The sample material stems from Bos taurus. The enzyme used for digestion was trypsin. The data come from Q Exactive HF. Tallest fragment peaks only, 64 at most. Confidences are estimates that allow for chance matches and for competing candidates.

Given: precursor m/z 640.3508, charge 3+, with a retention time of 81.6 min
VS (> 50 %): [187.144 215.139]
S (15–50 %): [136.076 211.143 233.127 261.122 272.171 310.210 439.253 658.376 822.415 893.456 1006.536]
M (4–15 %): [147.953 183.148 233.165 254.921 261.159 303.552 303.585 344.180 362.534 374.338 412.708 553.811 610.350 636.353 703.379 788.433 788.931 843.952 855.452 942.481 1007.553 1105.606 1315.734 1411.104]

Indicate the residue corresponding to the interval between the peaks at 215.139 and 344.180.
Gap 129.041: glutamate (E), residue mass 129.043.

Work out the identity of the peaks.
272.17 → y2 +PR
636.35 → y5 +HNI
822.42 → y7 +GE
893.46 → y8 +A
1006.54 → y9 +I
1105.61 → y10 +V
1315.73 → y12 +PL
658.38 → y12^2+
788.43 → y14^2+ +PY
215.14 → b2 +TL
344.18 → b3 +E
843.95 → y15-H2O^2+
187.14 → a2
183.15 → internal-PL-CO
211.14 → internal-PL
233.13 → internal-PY-CO
261.12 → internal-PY
310.21 → internal-PLV
136.08 → imm(Y)
788.93 → y14^2+ isotope

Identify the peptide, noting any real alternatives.
TLEPYPLVIAGEHNIPR
How sure: 0.99
Competing matches: -

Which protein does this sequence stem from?
Gamma-glutamylaminecyclotransferase (GGACT, Q0VFX9), residues 61 to 77.

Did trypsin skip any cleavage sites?
None present.

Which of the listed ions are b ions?
b2 and b3.

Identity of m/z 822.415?
Peak at m/z 822.415, assigned y7: the last 7 residues (GEHNIPR), charge 1+.